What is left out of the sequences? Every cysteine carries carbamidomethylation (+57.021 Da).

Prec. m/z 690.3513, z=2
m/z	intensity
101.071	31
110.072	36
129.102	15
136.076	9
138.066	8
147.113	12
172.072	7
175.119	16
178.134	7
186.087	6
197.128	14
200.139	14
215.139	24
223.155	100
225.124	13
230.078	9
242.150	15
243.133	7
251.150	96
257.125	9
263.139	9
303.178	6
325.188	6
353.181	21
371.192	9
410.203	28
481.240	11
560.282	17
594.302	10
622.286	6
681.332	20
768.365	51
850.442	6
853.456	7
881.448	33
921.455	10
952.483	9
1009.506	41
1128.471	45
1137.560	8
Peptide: ELQGALSSYQQR (prob. 99%)
Elemental formula: C58H94N18O21; Precursor error: +2.9 ppm; Share of listed intensity explained: 49%; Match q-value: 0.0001; Precursor neutral mass: 1378.688 Da; Residues whose order the peaks leave open: E1-L2, Y9-Q10
Matched peaks:
101.071  immonium Q
136.076  immonium Y
175.119  y1
186.087  QG internal
215.139  a2
225.124  b2-H2O
242.150  LQ internal
243.133  b2
257.125  QQ internal
303.178  y2
353.181  b3-H2O
371.192  b3
410.203  b4-H2O
481.240  b5-H2O
560.282  y10-H2O(2+)
594.302  y4
681.332  y5
768.365  y6
881.448  y7
952.483  y8
1009.506  y9
1137.560  y10

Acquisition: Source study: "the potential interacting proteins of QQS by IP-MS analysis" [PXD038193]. Derived from Arabidopsis thaliana. Experimental condition: material: anthers; time: flower stage 12-15; genotype: QQS overexpression (35S:QQS-Flag); extract: anti-FLAG immunoprecipitation. The sample was digested using trypsin. Instrument: LTQ; fragmentation: HCD.